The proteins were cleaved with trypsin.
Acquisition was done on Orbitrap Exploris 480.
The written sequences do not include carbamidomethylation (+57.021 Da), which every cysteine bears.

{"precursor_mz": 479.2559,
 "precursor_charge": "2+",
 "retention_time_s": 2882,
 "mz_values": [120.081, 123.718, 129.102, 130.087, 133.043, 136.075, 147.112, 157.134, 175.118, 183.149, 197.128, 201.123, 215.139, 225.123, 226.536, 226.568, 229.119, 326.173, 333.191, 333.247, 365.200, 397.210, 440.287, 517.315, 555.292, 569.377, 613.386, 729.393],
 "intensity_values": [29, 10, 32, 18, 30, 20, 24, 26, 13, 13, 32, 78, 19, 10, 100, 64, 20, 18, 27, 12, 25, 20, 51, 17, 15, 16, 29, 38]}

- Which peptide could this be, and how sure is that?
  VEPDLAWK (99%)

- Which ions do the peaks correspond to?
  129.102 -> y1-H2O, 130.087 -> y1-NH3, 147.112 -> y1, 201.123 -> a2, 229.119 -> b2, 326.173 -> b3, 333.191 -> y2, 365.200 -> y6 2+, 397.210 -> internal-PDLA, 517.315 -> y4, 729.393 -> y6

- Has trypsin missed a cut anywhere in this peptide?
  Missed cleavages: none.

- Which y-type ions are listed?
  y1, y2, y4 and y6.